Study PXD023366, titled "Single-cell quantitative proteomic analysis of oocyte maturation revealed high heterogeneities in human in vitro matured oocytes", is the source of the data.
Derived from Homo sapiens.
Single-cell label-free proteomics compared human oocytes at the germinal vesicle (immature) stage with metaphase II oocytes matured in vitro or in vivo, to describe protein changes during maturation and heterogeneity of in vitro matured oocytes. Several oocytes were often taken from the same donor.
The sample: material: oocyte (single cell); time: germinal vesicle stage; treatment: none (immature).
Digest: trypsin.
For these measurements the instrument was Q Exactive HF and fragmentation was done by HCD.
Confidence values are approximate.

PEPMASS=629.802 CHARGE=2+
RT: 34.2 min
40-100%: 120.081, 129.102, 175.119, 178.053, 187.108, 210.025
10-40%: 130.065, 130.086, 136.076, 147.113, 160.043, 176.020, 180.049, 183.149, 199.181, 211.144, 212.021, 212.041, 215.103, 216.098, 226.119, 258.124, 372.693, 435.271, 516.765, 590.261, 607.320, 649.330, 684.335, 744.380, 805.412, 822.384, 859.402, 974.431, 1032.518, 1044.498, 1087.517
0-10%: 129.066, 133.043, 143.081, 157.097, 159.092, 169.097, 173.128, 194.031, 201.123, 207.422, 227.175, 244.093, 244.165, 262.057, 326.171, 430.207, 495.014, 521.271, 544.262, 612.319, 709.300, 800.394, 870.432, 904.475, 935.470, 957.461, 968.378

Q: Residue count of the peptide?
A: Its length is 11 residues.

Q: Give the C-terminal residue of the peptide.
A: Lysine [K].

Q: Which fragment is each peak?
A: y1-H2O = 129.102, y1-NH3 = 130.086, imm. Y = 136.076, y1 = 147.113, imm. W = 159.092, a2 = 187.108, b2 = 215.103, y4 = 521.271, y5 = 684.335, y7 = 870.432, y8 = 957.461, y9 = 1044.498

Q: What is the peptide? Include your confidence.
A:
* DVSSSVYSTWK | 0.99

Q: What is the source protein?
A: Mast/stem cell growth factor receptor Kit (KIT, P10721), residues 237 to 247.

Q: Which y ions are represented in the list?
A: y1, y4, y5, y7, y8 and y9.

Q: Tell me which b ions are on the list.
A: b2.

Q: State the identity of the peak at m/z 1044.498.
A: The identity of the m/z 1044.498 peak is y9: the last 9 residues (SSSVYSTWK), charge 1+.